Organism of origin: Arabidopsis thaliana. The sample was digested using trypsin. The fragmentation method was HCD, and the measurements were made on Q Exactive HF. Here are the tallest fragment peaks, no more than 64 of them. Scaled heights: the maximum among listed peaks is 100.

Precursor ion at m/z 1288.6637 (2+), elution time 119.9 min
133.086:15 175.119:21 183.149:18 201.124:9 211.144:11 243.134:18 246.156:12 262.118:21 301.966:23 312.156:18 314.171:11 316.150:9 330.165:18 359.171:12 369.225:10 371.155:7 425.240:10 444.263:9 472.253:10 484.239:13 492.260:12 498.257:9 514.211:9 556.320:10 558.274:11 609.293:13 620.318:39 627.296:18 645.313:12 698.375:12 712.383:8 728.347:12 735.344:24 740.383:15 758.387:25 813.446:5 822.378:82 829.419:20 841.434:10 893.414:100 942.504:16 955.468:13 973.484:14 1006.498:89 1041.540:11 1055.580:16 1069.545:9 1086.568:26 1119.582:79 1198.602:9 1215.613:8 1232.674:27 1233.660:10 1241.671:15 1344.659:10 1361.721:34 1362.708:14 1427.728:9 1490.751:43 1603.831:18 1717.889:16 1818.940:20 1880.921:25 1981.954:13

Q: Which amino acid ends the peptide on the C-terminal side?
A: That is arginine (R).

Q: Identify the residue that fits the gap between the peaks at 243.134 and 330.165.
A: Observed 87.031, residue mass 87.032, matched to serine (S).

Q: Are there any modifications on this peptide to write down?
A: Yes. To report: oxidation on M21.

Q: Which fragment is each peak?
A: y1 = 175.119; internal SI = 201.124; b2 = 243.134; y2 = 246.156; b3-H2O = 312.156; internal SID = 316.150; b3 = 330.165; b4-H2O = 425.240; y4 = 492.260; y6-CH4SO = 556.320; b5 = 558.274; y6 = 620.318; b6-H2O = 627.296; b6 = 645.313; y7 = 735.344; b7-H2O = 740.383; b7 = 758.387; y8 = 822.378; y9-CH4SO = 829.419; b8-H2O = 841.434; y9 = 893.414; y10-CH4SO = 942.504; b9-H2O = 955.468; b9 = 973.484; y10 = 1006.498; y11-CH4SO = 1055.580; b10-NH3 = 1069.545; b10 = 1086.568; y11 = 1119.582; b11 = 1215.613; y12 = 1232.674; b12 = 1344.659; y13 = 1361.721; y14 = 1490.751; y15 = 1603.831; y16 = 1717.889; y17 = 1818.940

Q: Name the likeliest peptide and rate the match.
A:
1) IESIDSLTNLEEIILASDGAM(+15.99)VAR, 99%